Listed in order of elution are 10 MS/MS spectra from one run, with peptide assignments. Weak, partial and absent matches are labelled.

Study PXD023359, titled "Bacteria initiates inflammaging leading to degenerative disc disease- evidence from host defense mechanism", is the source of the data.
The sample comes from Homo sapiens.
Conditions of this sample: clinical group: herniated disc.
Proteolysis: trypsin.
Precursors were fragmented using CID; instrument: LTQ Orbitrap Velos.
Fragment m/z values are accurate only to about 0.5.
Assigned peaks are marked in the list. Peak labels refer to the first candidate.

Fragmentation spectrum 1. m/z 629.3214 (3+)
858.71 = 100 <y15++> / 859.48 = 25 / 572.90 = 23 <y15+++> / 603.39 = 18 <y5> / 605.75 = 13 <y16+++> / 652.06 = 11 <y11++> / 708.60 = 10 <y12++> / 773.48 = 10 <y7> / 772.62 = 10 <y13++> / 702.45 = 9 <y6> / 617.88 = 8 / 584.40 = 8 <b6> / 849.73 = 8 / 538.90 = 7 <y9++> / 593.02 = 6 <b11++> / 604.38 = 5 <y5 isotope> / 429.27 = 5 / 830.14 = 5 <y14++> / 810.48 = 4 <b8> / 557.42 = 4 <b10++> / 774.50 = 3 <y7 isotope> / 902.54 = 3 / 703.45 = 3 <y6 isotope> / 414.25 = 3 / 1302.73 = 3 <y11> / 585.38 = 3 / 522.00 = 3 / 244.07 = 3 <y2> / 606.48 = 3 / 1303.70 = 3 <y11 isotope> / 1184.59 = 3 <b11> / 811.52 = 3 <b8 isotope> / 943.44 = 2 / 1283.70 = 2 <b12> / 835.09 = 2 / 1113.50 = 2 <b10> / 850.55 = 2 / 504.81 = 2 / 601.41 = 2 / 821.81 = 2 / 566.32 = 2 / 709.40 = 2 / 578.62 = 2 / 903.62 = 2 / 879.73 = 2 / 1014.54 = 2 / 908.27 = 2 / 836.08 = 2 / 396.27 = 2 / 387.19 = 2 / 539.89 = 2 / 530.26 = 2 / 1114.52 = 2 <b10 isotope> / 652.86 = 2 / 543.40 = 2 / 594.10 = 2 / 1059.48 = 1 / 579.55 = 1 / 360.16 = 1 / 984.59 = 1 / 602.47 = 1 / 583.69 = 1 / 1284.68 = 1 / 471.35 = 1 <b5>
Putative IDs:
1. AVGDKLPEC[+57.0215]E[+14.0157]AVC[+57.0215]GK[+14.0157]PK | fair, 65%
2. AVGDKLPE[+14.0157]C[+57.0215]EAVC[+57.0215]GK[+14.0157]PK | speculative, 25%
Too few site-determining ions to place the modification firmly.

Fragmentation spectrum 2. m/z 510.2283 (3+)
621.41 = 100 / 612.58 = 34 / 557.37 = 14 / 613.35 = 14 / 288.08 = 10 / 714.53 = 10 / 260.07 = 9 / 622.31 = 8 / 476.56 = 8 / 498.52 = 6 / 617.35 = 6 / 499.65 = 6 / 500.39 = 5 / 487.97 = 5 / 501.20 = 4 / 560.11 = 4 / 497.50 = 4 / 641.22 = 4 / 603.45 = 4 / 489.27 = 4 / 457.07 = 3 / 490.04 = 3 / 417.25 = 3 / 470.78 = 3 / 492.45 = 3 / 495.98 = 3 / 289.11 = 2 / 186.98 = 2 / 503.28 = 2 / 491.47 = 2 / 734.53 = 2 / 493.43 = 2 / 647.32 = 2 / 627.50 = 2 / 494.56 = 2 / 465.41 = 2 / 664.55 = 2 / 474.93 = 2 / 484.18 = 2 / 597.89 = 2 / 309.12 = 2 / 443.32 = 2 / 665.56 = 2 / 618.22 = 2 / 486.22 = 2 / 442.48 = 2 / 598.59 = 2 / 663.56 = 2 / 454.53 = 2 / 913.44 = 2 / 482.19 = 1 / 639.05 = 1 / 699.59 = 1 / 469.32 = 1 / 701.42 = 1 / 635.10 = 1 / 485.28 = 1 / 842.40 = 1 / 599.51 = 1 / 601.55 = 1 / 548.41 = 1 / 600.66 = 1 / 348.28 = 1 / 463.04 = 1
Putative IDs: unknown

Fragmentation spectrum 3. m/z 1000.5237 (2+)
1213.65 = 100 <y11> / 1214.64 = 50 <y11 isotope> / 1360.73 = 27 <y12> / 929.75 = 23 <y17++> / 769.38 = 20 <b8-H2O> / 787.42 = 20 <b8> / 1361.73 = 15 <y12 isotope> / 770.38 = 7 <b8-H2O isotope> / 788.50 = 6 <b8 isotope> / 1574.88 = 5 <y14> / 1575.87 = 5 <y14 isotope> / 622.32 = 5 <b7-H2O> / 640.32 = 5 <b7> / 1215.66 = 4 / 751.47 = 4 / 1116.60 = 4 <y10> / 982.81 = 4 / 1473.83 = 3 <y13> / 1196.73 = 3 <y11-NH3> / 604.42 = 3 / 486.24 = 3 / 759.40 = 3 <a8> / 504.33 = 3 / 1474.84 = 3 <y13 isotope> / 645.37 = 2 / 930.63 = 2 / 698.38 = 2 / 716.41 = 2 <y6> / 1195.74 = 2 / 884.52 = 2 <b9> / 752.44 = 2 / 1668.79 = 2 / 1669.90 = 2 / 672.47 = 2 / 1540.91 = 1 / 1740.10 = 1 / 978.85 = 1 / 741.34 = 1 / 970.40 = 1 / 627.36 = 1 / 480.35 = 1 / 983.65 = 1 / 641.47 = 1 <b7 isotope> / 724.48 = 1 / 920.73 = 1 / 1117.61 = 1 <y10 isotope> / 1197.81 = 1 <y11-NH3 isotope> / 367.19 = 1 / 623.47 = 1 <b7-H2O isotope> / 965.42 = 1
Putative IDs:
1. AAPSVTLFPPSSEE[+14.0157]LQANK | good, 85%
PTMs: methylation on E14
Theoretical neutral mass: 1999.0262 Da
Matched intensity: 86%

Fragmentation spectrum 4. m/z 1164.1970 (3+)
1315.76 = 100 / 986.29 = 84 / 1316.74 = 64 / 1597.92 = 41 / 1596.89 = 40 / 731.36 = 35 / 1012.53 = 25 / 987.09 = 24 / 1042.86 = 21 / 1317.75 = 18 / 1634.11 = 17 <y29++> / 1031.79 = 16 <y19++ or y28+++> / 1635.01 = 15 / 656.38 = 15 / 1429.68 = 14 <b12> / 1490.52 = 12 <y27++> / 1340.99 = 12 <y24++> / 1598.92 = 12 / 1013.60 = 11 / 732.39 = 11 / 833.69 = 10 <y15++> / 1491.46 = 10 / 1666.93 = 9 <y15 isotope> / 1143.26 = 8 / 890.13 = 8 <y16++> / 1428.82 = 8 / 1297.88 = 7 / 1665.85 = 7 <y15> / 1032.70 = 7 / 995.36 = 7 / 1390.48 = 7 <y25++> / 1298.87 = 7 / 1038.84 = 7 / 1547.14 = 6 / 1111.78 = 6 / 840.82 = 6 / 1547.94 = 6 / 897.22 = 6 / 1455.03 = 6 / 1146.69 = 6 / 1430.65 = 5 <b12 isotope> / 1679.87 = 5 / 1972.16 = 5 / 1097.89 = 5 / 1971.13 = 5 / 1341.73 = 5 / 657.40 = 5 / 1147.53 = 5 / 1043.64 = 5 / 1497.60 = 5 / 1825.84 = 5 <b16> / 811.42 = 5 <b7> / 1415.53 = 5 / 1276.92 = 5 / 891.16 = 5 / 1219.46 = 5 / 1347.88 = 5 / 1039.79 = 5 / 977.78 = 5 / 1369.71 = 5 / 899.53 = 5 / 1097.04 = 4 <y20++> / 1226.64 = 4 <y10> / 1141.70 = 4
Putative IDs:
1. SHC[+71.0371]IAEVENDEMPADLPSLAADFVESKDVC[+57.0215]K | fair, 70%

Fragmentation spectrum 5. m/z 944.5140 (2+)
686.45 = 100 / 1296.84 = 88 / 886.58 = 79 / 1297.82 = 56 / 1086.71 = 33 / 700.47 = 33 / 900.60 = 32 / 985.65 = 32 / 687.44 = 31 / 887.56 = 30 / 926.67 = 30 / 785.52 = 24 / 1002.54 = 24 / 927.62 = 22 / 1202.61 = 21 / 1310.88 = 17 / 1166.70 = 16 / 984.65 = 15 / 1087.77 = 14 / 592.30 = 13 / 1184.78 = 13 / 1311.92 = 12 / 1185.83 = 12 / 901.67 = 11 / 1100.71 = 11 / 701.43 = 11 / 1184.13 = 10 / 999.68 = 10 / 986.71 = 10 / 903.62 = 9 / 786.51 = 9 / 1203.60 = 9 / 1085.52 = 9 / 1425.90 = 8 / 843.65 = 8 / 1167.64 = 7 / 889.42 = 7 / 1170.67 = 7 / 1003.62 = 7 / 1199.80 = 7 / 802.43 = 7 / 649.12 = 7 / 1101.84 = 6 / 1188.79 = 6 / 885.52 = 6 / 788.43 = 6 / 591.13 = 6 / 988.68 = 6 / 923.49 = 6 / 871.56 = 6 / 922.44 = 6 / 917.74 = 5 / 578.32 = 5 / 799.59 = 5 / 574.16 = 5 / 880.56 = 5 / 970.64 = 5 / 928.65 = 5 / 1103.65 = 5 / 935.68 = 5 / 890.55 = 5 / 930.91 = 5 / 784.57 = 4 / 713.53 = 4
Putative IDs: unknown

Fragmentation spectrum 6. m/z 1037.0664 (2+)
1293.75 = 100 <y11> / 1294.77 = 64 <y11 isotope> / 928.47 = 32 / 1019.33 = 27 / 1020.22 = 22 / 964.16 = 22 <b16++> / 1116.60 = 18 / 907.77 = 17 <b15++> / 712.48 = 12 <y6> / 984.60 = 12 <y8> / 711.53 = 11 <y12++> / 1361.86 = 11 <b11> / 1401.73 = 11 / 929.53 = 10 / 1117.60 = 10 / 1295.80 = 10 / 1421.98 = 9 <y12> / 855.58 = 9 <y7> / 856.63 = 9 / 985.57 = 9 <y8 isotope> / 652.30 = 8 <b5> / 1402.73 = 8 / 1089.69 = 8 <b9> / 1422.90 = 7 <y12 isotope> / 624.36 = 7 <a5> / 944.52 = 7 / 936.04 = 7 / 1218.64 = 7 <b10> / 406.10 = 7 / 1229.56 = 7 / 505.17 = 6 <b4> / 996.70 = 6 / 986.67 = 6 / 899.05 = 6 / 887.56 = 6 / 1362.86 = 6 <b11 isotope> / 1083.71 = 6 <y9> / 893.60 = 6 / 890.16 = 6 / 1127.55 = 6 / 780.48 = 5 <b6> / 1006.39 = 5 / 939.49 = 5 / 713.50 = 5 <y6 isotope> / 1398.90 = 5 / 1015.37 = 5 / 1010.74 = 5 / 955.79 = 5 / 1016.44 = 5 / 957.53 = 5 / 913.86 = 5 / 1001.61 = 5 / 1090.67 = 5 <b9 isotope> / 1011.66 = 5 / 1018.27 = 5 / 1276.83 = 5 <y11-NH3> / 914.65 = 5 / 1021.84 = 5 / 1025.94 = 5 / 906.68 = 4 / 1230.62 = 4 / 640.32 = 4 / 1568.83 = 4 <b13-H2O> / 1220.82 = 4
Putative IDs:
1. VFDE[+14.0157]FKPLVEE[+14.0157]PQNLIK | fair, 80%
2. VFD[+14.0157]EFKPLVEE[+14.0157]PQNLIK | speculative, 10%
Too few site-determining ions to place the modification firmly.

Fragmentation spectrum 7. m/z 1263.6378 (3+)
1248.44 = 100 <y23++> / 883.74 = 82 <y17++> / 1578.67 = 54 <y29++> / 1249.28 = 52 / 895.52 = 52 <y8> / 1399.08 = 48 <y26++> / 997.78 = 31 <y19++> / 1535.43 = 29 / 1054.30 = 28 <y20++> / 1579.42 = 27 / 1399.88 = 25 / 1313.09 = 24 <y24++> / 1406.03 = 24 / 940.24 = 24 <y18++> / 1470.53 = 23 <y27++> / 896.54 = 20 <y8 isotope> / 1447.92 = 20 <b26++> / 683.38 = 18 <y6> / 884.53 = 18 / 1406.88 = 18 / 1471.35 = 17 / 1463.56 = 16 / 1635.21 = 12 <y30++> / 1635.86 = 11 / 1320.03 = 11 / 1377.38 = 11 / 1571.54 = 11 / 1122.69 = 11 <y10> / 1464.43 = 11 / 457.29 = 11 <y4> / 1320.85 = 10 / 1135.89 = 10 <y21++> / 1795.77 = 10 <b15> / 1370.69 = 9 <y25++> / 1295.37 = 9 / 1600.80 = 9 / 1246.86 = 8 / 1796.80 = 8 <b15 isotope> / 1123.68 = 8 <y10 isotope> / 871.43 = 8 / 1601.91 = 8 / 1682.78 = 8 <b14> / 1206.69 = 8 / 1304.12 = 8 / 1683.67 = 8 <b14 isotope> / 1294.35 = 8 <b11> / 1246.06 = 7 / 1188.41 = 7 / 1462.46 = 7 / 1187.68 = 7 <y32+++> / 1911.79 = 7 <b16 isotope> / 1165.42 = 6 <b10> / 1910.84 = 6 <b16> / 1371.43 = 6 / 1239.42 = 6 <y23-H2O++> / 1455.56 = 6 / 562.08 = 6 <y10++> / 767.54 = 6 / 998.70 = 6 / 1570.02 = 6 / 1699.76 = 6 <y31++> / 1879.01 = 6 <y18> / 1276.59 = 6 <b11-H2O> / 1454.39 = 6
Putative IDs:
1. VEYELSEE[+14.0157]GDEPQYLDLPSTATSVNIPDLLPGRK | speculative, 30%
2. VEYELSEEGD[+14.0157]EPQYLDLPSTATSVNIPDLLPGRK | speculative, 25%
3. VEYELSE[+14.0157]EGDEPQYLDLPSTATSVNIPDLLPGRK | speculative, 15%
4. VEYELSEEGDE[+14.0157]PQYLDLPSTATSVNIPDLLPGRK | speculative, 10%
Too few site-determining ions to place the modification firmly.

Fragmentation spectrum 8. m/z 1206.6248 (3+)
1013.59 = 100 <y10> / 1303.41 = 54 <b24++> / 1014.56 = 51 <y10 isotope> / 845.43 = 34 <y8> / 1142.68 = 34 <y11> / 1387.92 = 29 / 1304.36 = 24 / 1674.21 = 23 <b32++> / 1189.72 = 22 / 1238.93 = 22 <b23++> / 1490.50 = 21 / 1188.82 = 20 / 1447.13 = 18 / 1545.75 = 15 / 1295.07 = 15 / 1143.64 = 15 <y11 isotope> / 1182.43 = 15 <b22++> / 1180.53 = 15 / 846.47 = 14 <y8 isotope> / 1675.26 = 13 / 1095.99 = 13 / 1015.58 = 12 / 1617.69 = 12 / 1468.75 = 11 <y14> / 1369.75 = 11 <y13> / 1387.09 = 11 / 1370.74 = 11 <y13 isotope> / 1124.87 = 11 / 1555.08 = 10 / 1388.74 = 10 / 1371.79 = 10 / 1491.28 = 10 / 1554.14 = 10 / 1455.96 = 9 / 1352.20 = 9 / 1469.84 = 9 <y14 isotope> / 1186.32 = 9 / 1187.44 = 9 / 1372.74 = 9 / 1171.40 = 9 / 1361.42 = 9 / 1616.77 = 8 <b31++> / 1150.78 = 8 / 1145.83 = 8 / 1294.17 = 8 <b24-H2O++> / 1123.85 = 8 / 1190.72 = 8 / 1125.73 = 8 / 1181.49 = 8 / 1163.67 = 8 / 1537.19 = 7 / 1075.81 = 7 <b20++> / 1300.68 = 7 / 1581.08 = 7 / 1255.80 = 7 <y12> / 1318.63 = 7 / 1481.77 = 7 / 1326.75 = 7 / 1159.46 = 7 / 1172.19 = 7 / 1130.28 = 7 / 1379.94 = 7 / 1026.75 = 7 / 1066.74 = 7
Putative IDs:
1. AYAN[+0.9840]DKFTPSEQVEGVVVTLVNLEPAPGFSANPR | speculative, 30%
2. AYANDKFTPSEQVEGVVVTLVNLEPAPGFSANPR via the M+1 peak | speculative, 20%
3. AYANDKFTPSEQ[+0.9840]VEGVVVTLVNLEPAPGFSANPR | speculative, 15%
4. AYANDKFTPSEQVEGVVVTLVN[+0.9840]LEPAPGFSANPR | speculative, 10%

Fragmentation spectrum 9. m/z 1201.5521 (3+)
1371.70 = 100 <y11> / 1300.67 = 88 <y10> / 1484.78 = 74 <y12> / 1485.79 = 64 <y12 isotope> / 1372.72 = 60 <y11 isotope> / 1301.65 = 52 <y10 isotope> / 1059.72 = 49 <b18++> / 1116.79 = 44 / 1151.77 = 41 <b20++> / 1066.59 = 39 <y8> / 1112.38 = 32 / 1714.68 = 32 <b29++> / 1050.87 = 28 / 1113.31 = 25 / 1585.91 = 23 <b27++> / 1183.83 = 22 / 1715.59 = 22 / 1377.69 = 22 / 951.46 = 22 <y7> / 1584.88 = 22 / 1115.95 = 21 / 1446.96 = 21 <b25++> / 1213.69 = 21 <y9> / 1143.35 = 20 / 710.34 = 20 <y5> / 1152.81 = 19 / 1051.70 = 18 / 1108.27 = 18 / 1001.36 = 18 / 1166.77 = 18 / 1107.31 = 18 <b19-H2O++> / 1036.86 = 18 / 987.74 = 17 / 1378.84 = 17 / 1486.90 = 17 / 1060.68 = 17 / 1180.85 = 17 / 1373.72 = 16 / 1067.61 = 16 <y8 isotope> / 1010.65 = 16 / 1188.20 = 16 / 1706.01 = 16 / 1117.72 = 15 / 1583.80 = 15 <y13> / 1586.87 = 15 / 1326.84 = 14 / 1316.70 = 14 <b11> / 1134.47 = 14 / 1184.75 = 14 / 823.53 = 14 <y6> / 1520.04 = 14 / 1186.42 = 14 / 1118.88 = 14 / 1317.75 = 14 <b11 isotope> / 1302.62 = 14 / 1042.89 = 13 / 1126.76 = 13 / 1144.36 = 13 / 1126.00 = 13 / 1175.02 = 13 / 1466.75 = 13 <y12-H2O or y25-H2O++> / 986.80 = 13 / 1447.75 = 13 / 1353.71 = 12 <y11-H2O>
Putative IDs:
1. YNLNFHEAQQAC[+57.0215]LDQDAVIASFDQLYDAWR via the M+1 peak | speculative, 25%
2. YN[+0.9840]LNFHEAQQAC[+57.0215]LDQDAVIASFDQLYDAWR | speculative, 15%
3. YNLN[+0.9840]FHEAQQAC[+57.0215]LDQDAVIASFDQLYDAWR | speculative, 15%
4. YNLNFHEAQQ[+0.9840]AC[+57.0215]LDQDAVIASFDQLYDAWR | speculative, 10%

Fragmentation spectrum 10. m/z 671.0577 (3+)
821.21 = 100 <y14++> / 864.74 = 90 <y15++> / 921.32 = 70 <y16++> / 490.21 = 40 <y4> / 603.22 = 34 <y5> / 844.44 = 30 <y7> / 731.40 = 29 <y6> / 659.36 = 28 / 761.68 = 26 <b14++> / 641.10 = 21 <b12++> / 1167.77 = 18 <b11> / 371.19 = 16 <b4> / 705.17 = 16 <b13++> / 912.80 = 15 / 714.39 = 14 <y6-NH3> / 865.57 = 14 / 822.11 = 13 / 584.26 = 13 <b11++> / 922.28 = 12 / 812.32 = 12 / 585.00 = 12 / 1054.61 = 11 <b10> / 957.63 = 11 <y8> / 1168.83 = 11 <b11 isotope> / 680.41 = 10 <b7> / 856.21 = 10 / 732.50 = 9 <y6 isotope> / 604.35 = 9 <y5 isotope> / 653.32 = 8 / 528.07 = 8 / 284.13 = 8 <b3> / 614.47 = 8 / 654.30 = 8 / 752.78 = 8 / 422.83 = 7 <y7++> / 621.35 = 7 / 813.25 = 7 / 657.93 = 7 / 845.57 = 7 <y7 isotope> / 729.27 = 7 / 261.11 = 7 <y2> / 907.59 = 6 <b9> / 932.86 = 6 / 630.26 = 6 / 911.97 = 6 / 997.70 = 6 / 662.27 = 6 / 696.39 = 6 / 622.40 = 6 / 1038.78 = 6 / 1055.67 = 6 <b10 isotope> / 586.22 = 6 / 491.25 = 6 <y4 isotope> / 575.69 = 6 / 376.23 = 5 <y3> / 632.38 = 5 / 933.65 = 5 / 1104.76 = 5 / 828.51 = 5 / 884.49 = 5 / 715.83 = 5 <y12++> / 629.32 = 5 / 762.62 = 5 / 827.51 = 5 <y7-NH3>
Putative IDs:
1. GLLSPLVNLFILQLNN[+0.9840]NK | tentative, 60%
2. GLLSPLVNLFILQLNNN[+0.9840]K | speculative, 25%
3. GLLSPLVNLFILQLN[+0.9840]NNK | speculative, 15%
Too few site-determining ions to place the modification firmly.